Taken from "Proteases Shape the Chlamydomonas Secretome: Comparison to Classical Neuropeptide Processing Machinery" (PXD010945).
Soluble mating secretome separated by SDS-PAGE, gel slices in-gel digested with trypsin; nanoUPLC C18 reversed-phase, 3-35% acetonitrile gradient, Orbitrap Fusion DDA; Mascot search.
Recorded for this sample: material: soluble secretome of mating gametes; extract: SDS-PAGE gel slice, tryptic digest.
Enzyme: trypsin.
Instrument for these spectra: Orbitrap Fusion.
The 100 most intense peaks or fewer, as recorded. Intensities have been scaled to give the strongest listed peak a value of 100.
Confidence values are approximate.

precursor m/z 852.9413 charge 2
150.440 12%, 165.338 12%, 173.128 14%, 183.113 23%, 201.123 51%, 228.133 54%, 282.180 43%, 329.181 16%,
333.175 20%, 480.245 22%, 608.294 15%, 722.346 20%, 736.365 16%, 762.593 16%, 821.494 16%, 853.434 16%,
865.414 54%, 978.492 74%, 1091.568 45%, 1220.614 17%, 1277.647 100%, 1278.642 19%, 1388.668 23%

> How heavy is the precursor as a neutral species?
Result 1703.868 Da; calc: (m/z − 1.00728) × 2.

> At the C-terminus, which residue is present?
Lysine, i.e. K.

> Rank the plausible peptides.
VTVQGEIIEQQFGEK
Estimated confidence: very strong, 99%

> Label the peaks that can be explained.
333.175 (y3), 480.245 (y4), 608.294 (y5), 736.365 (y6), 865.414 (y7), 978.492 (y8), 1091.568 (y9), 1220.614 (y10), 1277.647 (y11), 201.123 (b2), 1388.668 (y12-NH3), 183.113 (b2-H2O), 282.180 (b3-H2O), 173.128 (a2), 228.133 (internal-VQ), 329.181 (internal-TVQ), 1278.642 (y11 M+1)

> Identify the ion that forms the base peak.
Assignment for m/z 1277.647: y11, i.e. the last 11 residues (GEIIEQQFGEK), charge 1+.

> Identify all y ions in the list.
y3, y4, y5, y6, y7, y8, y9, y10 and y11.